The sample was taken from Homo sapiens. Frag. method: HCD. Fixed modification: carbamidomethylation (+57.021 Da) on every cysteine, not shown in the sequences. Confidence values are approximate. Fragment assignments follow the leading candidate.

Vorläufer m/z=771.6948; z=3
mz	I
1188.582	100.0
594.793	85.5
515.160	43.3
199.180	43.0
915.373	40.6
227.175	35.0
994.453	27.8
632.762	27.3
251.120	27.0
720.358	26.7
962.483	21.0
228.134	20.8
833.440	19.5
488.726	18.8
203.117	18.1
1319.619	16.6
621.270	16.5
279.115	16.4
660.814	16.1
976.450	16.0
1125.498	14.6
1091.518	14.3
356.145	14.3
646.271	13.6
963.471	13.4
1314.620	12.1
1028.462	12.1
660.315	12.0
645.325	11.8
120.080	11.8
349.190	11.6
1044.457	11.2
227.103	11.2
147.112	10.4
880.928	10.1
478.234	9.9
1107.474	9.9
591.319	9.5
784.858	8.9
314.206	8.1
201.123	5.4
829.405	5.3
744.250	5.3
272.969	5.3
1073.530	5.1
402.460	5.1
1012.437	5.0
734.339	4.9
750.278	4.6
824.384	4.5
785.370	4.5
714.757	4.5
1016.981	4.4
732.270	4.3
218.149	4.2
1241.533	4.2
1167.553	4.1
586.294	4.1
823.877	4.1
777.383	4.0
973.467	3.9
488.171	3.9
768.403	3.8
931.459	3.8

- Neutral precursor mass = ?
  2312.063 Da, the result of (m/z minus 1.00728) times 3.

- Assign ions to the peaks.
  147.112: y1 +K, 218.149: y2 +A, 349.190: y3 +M, 478.234: y4 +E, 591.319: y5 +L, 720.358: y6 +E, 833.440: y7 +I, 962.483: y8 +E, 1091.518: y9 +E, 1188.582: y10 +P, 594.793: y10++, 1319.619: y11 +M, 660.315: y11++, 227.175: b2 +II, 314.206: b3 +S, 645.325: b6 +MAE, 994.453: b9 +TTM(ox), 1125.498: b10 +M, 201.123: y2-NH3, 829.405: b8-H2O, 976.450: b9-H2O, 199.180: a2, 227.103: internal PE, 356.145: internal PEE, 660.814: y11++ iso1

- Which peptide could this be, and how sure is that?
  IISMAETTM(ox)MPEEIELEMAK
Certainty: 98%

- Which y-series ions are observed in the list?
  y1, y2, y3, y4, y5, y6, y7, y8, y9, y10 and y11.

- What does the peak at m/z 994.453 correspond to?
  Identity of m/z 994.453: b9 - the first 9 residues (IISMAETTM), charge 1+.

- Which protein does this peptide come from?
  bMERB domain-containing protein 1 (BMERB1, Q96MC5), residues 40 to 59.

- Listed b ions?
  b2, b3, b6, b9 and b10.